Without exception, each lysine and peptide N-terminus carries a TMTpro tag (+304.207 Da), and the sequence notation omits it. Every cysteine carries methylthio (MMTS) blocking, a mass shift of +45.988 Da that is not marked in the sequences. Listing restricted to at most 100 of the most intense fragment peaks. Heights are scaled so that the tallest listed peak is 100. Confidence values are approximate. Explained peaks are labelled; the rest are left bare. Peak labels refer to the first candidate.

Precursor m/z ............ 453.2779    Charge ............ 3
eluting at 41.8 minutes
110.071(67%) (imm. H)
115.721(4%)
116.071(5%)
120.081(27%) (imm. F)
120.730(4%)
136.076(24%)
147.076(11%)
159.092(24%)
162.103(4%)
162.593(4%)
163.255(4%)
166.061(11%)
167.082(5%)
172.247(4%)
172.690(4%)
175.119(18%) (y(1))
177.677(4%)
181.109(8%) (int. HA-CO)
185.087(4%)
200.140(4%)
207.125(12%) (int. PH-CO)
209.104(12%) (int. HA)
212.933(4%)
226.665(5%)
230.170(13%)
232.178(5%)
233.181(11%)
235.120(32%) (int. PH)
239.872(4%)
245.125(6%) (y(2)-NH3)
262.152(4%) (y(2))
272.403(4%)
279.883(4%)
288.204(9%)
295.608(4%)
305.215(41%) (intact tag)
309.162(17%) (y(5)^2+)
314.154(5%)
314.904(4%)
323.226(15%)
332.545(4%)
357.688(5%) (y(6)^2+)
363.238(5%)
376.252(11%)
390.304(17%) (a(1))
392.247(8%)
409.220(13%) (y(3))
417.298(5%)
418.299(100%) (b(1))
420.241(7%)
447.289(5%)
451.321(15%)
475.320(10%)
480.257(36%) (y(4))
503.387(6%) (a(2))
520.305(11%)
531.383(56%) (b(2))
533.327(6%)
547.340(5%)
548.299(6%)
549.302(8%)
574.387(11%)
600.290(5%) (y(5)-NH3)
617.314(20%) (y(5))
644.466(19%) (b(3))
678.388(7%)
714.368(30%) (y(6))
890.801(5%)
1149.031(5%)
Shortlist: {"LLLPHAFSR": "high, 99%"}
Modifications: only the fixed ones
Theoretical neutral mass: 1356.8202 Da
Precursor error: -6.2 ppm
Backbone bonds with an ion: 8 of 8
Protein's organism: Homo sapiens
Residues whose order the peaks leave open: none

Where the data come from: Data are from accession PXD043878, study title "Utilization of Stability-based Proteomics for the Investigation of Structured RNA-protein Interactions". The sample was sourced from Homo sapiens. Recorded for this sample: strain: LNCaP; material: nuclear lysate. Peptides were generated by digestion with trypsin. Mass spectrometer Orbitrap Exploris 480, fragmentation HCD.